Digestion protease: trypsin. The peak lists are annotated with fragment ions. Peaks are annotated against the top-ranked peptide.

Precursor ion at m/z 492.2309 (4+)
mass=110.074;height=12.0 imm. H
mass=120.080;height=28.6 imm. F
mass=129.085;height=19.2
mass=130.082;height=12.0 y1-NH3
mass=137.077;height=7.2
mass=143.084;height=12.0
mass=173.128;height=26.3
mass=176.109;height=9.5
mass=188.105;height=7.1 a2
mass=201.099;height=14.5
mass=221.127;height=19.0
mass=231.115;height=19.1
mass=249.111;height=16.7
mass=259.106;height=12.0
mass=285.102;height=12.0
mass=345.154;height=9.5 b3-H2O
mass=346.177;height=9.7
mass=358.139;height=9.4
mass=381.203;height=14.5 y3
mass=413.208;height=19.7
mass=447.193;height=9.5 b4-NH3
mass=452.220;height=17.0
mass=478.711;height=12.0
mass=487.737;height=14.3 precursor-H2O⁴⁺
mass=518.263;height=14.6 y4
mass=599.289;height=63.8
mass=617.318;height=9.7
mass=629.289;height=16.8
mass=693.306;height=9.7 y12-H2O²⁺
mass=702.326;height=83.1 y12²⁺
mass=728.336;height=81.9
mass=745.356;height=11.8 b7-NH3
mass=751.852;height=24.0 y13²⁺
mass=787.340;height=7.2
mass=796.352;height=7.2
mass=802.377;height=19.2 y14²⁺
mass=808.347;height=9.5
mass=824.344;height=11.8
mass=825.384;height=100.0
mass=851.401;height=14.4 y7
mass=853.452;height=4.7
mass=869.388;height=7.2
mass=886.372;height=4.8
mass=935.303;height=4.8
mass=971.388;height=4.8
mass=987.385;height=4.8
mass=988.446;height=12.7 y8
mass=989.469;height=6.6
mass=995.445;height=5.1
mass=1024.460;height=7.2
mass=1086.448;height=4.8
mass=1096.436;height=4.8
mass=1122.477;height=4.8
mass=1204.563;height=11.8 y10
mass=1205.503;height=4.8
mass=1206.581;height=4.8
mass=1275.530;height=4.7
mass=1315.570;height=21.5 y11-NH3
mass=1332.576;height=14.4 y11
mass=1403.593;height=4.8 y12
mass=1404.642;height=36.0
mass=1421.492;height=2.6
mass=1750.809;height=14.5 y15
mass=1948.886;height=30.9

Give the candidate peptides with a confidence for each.
  NTFTVAQSEHFDAHYAK (99%)

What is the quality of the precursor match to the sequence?
Referenced to the computed m/z of 492.2327, the error is -3.7 ppm.

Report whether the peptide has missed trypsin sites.
It has none.